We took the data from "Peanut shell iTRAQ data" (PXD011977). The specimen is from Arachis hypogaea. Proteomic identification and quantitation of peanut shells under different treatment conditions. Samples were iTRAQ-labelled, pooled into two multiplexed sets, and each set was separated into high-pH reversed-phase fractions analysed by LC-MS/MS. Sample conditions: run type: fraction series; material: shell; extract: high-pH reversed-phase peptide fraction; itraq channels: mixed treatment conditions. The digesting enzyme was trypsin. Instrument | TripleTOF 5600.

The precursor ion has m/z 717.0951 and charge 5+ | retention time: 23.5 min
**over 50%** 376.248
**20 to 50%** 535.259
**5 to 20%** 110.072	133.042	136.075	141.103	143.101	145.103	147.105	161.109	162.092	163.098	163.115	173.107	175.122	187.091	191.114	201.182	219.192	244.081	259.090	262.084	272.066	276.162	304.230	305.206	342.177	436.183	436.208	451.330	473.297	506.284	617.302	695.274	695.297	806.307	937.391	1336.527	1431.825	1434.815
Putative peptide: [iTRAQ8plex]-APPFFQC[Carbamidomethyl]TC[Carbamidomethyl]GDTFDHC[Carbamidomethyl]PAAC[Carbamidomethyl]NQC[Carbamidomethyl]VC[Carbamidomethyl]TR (prob. 90%)
Calculated mass: 3580.4816 Da
Error: -11.8 ppm
Share of listed intensity explained: 48%
Bonds covered: 8 of 26
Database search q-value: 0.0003
Order not fixed by the main ion series: P3-C16, P17-C20, N21-Q22, V24-C25
Annotated peaks:
110.072  imm H
133.042  imm C(cam)
175.122  y1
276.162  y2
342.177  int PPF
376.248  b1
473.297  b2
535.259  y4
617.302  int PPFFQ
695.297  y5
806.307  y6-NH3
937.391  y7
1336.527  y11